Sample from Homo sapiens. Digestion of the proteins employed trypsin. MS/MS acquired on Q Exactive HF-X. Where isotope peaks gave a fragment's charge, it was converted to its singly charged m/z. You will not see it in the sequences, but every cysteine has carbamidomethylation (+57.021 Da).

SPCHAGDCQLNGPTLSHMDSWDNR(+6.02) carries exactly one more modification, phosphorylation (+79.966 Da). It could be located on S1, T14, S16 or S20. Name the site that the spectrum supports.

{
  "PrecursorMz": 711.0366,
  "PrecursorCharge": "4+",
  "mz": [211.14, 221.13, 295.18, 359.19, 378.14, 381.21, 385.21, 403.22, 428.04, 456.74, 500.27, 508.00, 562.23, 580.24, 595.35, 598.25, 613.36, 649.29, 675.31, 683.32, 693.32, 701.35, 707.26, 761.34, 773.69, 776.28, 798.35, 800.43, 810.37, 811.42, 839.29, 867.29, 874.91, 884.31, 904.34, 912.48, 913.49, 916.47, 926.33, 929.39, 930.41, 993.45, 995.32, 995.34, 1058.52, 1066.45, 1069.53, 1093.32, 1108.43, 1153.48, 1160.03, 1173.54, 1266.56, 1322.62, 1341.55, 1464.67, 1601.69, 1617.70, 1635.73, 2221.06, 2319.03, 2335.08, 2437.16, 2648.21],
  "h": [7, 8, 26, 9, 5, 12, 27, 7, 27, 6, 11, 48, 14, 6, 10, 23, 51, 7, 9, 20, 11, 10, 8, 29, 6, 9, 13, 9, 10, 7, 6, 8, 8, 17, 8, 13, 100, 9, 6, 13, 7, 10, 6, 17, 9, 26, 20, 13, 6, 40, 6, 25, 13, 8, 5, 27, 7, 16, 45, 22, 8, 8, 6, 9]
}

The modified site is S1, giving S(+79.97)PCHAGDCQLNGPTLSHMDSWDNR(+6.02). With the modification on S1 there is a fit to y13²⁺ at 761.34, y12 at 1464.67 and y14 at 1635.73; with it on T14 there is not. Fits S1, not S16: y13²⁺ at 761.34, y9 at 1153.48 and y14 at 1635.73. The site that agrees with y13²⁺ at 761.34, y9 at 1153.48 and y14 at 1635.73 is S1 and not S20.

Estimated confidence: 0.99
Peak identities:
295.18 → y2
675.31 → y11-H2O²⁺
683.32 → y5
707.26 → b7-H3PO4
761.34 → y13²⁺
798.35 → y6
867.29 → b8-H3PO4
874.91 → y15²⁺
929.39 → y7
995.34 → b9-H3PO4
1066.45 → y8
1093.32 → b9
1108.43 → b10-H3PO4
1153.48 → y9
1266.56 → y10
1464.67 → y12
1617.70 → y14-H2O
1635.73 → y14